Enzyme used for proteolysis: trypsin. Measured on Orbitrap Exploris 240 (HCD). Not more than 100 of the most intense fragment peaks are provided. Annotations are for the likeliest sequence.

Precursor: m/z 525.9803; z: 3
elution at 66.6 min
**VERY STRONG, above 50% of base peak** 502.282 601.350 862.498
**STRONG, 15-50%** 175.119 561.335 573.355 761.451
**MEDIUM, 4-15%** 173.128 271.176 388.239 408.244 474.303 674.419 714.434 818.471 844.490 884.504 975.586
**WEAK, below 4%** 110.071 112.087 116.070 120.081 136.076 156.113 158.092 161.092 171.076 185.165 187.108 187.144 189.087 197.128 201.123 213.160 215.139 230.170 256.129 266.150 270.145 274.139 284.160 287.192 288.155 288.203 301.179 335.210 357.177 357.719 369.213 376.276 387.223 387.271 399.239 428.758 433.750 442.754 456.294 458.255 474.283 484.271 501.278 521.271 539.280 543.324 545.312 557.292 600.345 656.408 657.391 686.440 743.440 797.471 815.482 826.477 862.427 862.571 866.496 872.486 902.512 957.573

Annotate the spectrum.
y(1) +R (175.119) | y(2) +L (288.203) | y(3) +V (387.271) | y(4) +S (474.303) | y(5) +S (561.335) | y(6) +L (674.419) | y(7) +S (761.451) | y(8) +T (862.498) | y(9) +I (975.586) | b(1) +[+229.1629]-G (287.192) | b(2) +T (388.239) | b(3) +N (502.282) | b(4) +V (601.350) | b(5) +I (714.434) | b(6) +T (815.482) | b(7) +S (902.512) | y(1)-NH3 (158.092) | y(2)-NH3 (271.176) | y(4)-H2O (456.294) | y(5)-H2O (543.324) | y(6)-H2O (656.408) | y(6)-NH3 (657.391) | y(7)-H2O (743.440) | y(8)-H2O (844.490) | y(9)-H2O (957.573) | b(3)-H2O (484.271) | b(6)-H2O (797.471) | b(7)-H2O (884.504) | a(3) (474.283) | a(4) (573.355) | a(5) (686.440) | int TS-CO (161.092) | int TS-H2O (171.076) | int SL-CO (173.128) | int VI-CO (185.165) | int SV (187.108) | int IT-CO (187.144) | int TS (189.087) | int IT-H2O (197.128) | int SL (201.123) | int VI (213.160) | int IT (215.139) | int SSV-H2O (256.129) | int SLS-H2O (270.145) | int SSV (274.139) | int SLS (288.155) | int LSSV (387.223) | R-NH3 immonium (112.087) | intact tag (230.170)

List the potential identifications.
1) [+229.1629]-GTNVITSLSSVLR, probability 0.99

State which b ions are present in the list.
b1, b2, b3, b4, b5, b6 and b7.

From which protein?
Cytochrome P450 2C50 (Cyp2c50, Q91X77), residues 384 to 396.

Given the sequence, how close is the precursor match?
Calc. m/z 525.9804, error -0.2 ppm.